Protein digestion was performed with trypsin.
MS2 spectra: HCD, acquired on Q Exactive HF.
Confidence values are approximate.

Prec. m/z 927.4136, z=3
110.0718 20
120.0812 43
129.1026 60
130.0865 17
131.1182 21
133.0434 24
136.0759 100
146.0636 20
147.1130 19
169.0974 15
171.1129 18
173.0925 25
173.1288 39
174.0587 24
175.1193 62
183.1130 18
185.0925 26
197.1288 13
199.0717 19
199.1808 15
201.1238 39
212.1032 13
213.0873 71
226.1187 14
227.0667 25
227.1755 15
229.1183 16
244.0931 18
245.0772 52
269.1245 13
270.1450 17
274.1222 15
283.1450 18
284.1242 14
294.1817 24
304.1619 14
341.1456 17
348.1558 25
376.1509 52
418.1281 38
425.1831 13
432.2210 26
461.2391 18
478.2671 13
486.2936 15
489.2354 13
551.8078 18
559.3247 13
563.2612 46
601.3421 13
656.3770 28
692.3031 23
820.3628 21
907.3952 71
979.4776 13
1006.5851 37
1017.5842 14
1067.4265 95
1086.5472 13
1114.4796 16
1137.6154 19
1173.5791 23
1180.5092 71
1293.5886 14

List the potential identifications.
YFNAGQTC(cam)VAPDYILC(cam)SQEMQER, 0.99

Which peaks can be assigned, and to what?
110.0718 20 n/a
120.0812 43 immonium F
129.1026 60 n/a
130.0865 17 n/a
131.1182 21 n/a
133.0434 24 immonium C(cam)
136.0759 100 immonium Y
146.0636 20 n/a
147.1130 19 n/a
169.0974 15 n/a
171.1129 18 n/a
173.0925 25 n/a
173.1288 39 n/a
174.0587 24 n/a
175.1193 62 y1
183.1130 18 n/a
185.0925 26 n/a
197.1288 13 n/a
199.0717 19 n/a
199.1808 15 n/a
201.1238 39 n/a
212.1032 13 n/a
213.0873 71 n/a
226.1187 14 n/a
227.0667 25 n/a
227.1755 15 n/a
229.1183 16 n/a
244.0931 18 n/a
245.0772 52 n/a
269.1245 13 n/a
270.1450 17 n/a
274.1222 15 n/a
283.1450 18 a2
284.1242 14 internal APD
294.1817 24 n/a
304.1619 14 y2
341.1456 17 n/a
348.1558 25 n/a
376.1509 52 internal PDY
418.1281 38 n/a
425.1831 13 b3
432.2210 26 y3
461.2391 18 n/a
478.2671 13 n/a
486.2936 15 n/a
489.2354 13 internal PDYI
551.8078 18 n/a
559.3247 13 n/a
563.2612 46 y4
601.3421 13 n/a
656.3770 28 n/a
692.3031 23 y5
820.3628 21 y6
907.3952 71 y7
979.4776 13 n/a
1006.5851 37 n/a
1017.5842 14 n/a
1067.4265 95 y8
1086.5472 13 n/a
1114.4796 16 n/a
1137.6154 19 n/a
1173.5791 23 n/a
1180.5092 71 y9
1293.5886 14 y10

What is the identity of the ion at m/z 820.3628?
The identity of the m/z 820.3628 peak is y6: the last 6 residues (QEMQER), charge 1+.

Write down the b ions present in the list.
b3.

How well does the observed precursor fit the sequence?
The calculated m/z is 927.4086, so the error is +5.4 ppm.